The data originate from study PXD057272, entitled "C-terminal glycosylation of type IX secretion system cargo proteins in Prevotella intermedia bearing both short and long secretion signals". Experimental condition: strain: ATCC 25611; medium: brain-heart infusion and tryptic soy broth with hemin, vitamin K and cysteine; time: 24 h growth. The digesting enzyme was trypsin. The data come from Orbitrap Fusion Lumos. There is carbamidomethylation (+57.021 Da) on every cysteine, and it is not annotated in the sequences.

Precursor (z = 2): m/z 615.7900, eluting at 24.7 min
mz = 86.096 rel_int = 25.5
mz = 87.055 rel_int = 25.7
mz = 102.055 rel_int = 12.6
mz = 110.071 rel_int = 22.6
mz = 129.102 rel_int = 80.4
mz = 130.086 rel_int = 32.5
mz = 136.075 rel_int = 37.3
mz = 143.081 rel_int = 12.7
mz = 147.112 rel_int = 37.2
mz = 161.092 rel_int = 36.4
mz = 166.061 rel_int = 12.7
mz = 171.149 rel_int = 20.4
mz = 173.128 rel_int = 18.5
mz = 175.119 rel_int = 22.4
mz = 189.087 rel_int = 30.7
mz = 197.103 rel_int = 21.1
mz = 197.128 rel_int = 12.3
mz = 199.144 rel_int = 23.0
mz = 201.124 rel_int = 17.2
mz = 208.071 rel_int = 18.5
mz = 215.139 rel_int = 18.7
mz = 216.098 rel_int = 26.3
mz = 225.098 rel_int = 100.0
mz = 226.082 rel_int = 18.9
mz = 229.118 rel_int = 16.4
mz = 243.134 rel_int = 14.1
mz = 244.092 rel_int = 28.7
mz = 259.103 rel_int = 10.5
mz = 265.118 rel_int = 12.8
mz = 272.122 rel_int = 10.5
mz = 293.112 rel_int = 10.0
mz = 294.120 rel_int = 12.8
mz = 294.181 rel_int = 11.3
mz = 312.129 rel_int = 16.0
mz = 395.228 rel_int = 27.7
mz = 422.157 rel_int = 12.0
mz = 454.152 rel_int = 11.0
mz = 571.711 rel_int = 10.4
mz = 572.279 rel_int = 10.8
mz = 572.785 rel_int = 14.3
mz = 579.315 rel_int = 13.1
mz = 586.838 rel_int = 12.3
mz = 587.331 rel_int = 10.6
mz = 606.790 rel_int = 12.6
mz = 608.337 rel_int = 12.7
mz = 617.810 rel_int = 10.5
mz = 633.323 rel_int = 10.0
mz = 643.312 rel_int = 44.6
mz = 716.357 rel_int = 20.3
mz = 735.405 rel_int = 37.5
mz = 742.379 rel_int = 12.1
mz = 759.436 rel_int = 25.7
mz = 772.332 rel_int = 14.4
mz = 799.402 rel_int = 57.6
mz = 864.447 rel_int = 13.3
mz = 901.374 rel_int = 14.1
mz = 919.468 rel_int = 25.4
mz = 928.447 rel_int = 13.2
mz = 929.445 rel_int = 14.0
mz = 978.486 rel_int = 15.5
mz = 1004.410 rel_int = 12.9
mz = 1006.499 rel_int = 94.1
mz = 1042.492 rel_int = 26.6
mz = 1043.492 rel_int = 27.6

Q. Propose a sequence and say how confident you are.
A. TSNEGVTM[+15.9949]TFK
Assignment confidence: high, 90%

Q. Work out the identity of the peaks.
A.
y(1)+: 147.112
y(2)+: 294.181
y(3)+: 395.228
y(5)+: 643.312
y(6)+: 742.379
y(7)+: 799.402
y(8)+: 928.447
y(9)+: 1042.492
b(2)+: 189.087
y(1)-H2O+: 129.102
y(1)-NH3+: 130.086
y(5)-CH4SO+: 579.315
y(7)-CH4SO+: 735.405
y(8)-CH4SO+: 864.447
y(9)-CH4SO+: 978.486
a(2)+: 161.092
imm(N): 87.055
imm(E): 102.055
y(8)+ isotope: 929.445
y(9)+ isotope: 1043.492
Probably mixed in: SHSCGLEATLR (2+), giving y(1)+ 175.119, b(2)+ 225.098, b(3)+ 312.129, y(7)+ 759.436, y(8)+ 919.468, y(9)+ 1006.499